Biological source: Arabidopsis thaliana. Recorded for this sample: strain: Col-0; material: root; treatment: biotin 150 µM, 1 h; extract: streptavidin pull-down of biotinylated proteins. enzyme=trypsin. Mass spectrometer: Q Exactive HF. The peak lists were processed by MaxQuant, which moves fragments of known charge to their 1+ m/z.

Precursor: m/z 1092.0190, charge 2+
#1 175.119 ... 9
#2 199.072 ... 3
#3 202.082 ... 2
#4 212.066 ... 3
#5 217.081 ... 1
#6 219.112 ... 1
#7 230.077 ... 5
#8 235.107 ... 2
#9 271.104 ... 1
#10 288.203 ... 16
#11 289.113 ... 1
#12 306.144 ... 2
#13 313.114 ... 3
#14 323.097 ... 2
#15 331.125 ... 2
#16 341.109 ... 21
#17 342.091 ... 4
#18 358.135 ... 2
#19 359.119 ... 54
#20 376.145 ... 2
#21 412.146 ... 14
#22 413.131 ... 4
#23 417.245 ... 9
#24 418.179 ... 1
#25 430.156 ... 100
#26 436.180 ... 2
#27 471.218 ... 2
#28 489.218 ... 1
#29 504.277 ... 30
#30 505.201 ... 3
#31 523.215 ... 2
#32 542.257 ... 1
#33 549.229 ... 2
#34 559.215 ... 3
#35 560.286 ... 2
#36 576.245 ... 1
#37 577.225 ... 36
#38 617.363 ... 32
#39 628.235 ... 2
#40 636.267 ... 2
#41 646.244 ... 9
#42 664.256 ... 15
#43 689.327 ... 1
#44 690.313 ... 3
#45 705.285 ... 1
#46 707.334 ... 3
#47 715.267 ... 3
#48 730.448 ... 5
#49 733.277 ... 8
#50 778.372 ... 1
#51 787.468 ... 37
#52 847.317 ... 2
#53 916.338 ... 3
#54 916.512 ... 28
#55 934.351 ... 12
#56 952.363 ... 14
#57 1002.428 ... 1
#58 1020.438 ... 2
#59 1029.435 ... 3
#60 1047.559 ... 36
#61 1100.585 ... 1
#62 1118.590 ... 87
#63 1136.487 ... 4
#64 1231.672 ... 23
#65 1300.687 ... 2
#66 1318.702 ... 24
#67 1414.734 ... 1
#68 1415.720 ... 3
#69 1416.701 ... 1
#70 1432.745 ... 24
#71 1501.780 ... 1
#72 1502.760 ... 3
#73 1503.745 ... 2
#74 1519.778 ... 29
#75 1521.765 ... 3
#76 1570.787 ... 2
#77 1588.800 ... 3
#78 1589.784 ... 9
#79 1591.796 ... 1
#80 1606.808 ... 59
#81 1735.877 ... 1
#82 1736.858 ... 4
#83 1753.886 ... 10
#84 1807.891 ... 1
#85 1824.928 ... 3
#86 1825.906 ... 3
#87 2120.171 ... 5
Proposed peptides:
  [+27.9949]-NSEAFSSNSIAMEGILSELR, favoured, 75%
  NS[+27.9949]EAFSSNSIAMEGILSELR, outside chance, 10%
These differ only in where the modification sits.
Assigned peaks (best match): {"175.119": "y1", "199.072": "SE-H2O internal", "202.082": "a2", "212.066": "b2-H2O", "217.081": "SE internal", "219.112": "AF internal", "230.077": "b2", "235.107": "FS internal", "271.104": "SSN-H2O internal", "288.203": "y2", "289.113": "SSN internal", "306.144": "AFS internal", "331.125": "a3", "341.109": "b3-H2O", "342.091": "b3-NH3", "359.119": "b3", "376.145": "SSNS internal", "412.146": "b4-H2O", "413.131": "b4-NH3", "417.245": "y3", "430.156": "b4", "436.180": "FSSN internal", "504.277": "y4", "549.229": "a5", "559.215": "b5-H2O", "577.225": "b5", "617.363": "y5", "636.267": "a6", "646.244": "b6-H2O", "664.256": "b6", "730.448": "y6", "733.277": "b7-H2O", "787.468": "y7", "847.317": "b8-H2O", "916.512": "y8", "934.351": "b9-H2O", "952.363": "b9", "1047.559": "y9", "1100.585": "y10-H2O", "1118.590": "y10", "1136.487": "b11", "1231.672": "y11", "1300.687": "y12-H2O", "1318.702": "y12", "1414.734": "y13-H2O", "1415.720": "y13-NH3", "1432.745": "y13", "1501.780": "y14-H2O", "1502.760": "y14-NH3", "1519.778": "y14", "1588.800": "y15-H2O", "1589.784": "y15-NH3", "1606.808": "y15", "1735.877": "y16-H2O", "1736.858": "y16-NH3", "1753.886": "y16", "1807.891": "y17-NH3", "1824.928": "y17"}